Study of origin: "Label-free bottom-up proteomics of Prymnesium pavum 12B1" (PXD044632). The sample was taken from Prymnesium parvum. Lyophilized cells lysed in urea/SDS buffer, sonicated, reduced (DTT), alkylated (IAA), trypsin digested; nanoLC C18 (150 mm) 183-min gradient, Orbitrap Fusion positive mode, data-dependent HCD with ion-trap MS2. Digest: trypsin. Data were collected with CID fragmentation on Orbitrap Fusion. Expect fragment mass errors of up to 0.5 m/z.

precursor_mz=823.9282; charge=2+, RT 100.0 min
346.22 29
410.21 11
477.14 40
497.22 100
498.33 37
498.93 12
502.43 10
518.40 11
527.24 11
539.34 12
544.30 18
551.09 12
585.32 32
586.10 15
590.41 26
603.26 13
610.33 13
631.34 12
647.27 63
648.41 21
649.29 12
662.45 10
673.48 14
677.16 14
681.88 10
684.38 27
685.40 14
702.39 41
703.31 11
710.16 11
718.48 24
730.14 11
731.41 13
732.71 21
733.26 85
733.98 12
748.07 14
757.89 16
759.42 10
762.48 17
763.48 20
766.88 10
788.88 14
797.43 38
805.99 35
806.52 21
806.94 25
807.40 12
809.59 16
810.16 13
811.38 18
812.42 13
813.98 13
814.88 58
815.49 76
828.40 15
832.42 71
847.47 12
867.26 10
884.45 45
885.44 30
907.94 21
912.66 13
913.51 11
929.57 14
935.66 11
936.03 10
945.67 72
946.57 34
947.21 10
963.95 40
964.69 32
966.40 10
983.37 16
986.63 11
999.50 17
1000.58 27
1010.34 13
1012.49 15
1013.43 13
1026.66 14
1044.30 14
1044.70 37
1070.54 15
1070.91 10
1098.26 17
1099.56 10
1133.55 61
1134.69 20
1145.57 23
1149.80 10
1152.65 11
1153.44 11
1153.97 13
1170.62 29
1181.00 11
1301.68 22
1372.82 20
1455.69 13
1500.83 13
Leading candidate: TLDC[+57.0215]LVLNAGLMAQK
Estimated confidence: confident
Other candidates: none
Mass error: -6.9 ppm
Share of listed intensity explained: 36%
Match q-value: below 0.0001
Protein: Protochlorophyllide reductase (AB1Y20_000445, A0AB34K4W9)
Protein's organism: Prymnesium parvum
Measured neutral mass: 1645.842 Da
Order not fixed by the main ion series: T1-L5
Assignments: 346.22 y3 +AQK, 477.14 y4 +M, 590.41 y5 +L, 647.27 y6 +G, 718.48 y7 +A, 832.42 y8 +N, 945.67 y9 +L, 1044.70 y10 +V, 603.26 b5, 702.39 b6 +V, 929.57 b8 +LN, 1000.58 b9 +A, 1170.62 b11 +GL, 1301.68 b12 +M, 1372.82 b13 +A, 1500.83 b14 +Q, 585.32 b5-H2O, 684.38 b6-H2O, 797.43 b7-H2O, 1152.65 b11-H2O, 814.88 precursor-H2O^2, 648.41 y6 M+1, 685.40 b6-H2O M+1, 703.31 b6 M+1, 946.57 y9 M+1